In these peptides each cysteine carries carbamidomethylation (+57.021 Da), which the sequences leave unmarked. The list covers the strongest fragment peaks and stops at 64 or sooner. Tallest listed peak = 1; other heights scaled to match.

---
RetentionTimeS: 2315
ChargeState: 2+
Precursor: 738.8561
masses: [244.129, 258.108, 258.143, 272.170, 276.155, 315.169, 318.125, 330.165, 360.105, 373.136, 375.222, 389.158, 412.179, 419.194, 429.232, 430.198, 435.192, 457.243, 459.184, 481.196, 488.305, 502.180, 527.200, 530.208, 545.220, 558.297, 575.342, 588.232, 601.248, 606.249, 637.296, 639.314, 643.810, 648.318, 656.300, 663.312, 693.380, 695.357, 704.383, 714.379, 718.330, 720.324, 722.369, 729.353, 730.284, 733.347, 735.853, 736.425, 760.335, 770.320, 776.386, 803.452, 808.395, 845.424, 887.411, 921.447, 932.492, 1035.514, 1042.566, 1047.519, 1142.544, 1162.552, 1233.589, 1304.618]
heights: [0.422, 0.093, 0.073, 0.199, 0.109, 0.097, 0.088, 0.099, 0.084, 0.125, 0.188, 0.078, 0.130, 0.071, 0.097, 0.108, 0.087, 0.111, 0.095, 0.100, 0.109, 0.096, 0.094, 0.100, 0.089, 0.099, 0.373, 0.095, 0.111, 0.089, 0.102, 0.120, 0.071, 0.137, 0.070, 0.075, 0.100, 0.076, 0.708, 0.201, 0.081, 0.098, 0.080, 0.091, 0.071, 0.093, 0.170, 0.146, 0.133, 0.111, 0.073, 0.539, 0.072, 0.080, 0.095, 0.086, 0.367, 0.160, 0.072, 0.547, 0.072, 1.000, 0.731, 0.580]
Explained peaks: 276.155 is y2 +EK | 375.222 is y3 +V | 488.305 is y4 +I | 575.342 is y5 +S | 704.383 is y6 +E | 803.452 is y7 +V | 932.492 is y8 +E | 1047.519 is y9 +D | 1162.552 is y10 +D | 1233.589 is y11 +A | 1304.618 is y12 +A | 244.129 is b3 +TAA | 315.169 is b4 +A | 430.198 is b5 +D | 545.220 is b6 +D | 258.143 is y2-H2O | 643.810 is y12-H2O++ | 412.179 is b5-H2O | 527.200 is b6-H2O | 258.108 is int(AAD) | 330.165 is int(ESI) | 360.105 is int(DDE) | 373.136 is int(AADD) | 429.232 is int(VESI)
Proposed peptide: TAAADDEVESIVEK (0.99)
Theoretical neutral mass: 1475.6991 Da
Precursor neutral mass: 1475.698 Da
Order taken from the database: T1-A2, E13-K14

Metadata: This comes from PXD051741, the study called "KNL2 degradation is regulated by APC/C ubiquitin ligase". The specimen is from Arabidopsis thaliana. The sample: extract: IgG bead affinity purification, in-gel tryptic digest. The protease used was trypsin. Spectra were acquired on maXis.